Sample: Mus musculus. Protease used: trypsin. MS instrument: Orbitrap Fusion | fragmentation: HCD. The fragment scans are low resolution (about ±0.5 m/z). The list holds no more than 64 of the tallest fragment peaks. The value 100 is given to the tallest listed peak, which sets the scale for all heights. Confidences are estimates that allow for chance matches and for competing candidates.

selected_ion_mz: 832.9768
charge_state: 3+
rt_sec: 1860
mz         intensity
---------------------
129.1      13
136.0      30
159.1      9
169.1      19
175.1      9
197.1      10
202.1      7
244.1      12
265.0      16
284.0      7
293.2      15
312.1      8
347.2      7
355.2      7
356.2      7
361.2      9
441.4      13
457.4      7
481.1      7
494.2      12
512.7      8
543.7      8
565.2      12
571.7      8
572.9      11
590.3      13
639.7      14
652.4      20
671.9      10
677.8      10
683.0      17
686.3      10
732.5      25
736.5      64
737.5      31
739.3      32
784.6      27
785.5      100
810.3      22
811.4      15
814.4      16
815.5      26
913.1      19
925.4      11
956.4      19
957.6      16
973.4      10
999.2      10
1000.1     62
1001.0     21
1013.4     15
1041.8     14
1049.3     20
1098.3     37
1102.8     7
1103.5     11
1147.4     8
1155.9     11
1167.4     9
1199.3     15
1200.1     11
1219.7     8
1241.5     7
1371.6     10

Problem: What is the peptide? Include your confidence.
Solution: YESYGMHSDDDANSDASSACSER (prob. 99%)

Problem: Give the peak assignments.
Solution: 136.0 (imm Y) | 175.1 (y1) | 293.2 (b2) | 494.2 (y4) | 565.2 (y5) | 652.4 (y6 or y19³⁺) | 686.3 (b12²⁺) | 739.3 (y7) | 810.3 (y8) | 815.5 (y16²⁺) | 925.4 (y9) | 1102.8 (y21²⁺) | 1167.4 (y22²⁺ or b10-H2O) | 1371.6 (b12)